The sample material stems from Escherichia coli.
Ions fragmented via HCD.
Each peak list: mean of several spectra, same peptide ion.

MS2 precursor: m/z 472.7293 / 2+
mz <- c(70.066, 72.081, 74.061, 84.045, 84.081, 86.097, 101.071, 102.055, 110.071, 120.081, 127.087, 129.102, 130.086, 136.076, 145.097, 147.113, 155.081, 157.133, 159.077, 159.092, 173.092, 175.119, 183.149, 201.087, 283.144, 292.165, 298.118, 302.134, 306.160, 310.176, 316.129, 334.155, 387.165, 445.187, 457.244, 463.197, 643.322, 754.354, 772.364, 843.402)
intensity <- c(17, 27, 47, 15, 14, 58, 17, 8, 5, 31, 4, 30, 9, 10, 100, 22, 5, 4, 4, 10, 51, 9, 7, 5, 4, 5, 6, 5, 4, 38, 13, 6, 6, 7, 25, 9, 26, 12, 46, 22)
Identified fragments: 74.061 a_1; 84.045 Imm-E-H2O; 84.081 Imm-K-NH3; 102.055 Imm-E; 120.081 Imm-F; 129.102 y_1-H2O; 130.086 y_1-NH3; 136.076 Imm-Y; 145.097 a_2; 147.113 y_1; 155.081 b_2-H2O; 159.092 Imm-W; 173.092 b_2; 201.087 AE internal; 292.165 y_2-H2O; 298.118 EW-H2O internal; 302.134 b_3; 306.160 WF-CO internal; 310.176 y_2; 316.129 EW internal; 334.155 WF internal; 387.165 AEW internal; 445.187 EWF-H2O internal; 457.244 y_3; 463.197 EWF internal; 643.322 y_4; 754.354 y_5-H2O; 772.364 y_5; 843.402 y_6
Candidates, best first:
1. TAEWFYK, confident
Elemental formula: C47H61N9O12
Monoisotopic mass: 943.4440 Da
Explained intensity: 79%
Backbone bonds with an ion: 6 of 6
Stretches of unproven order: none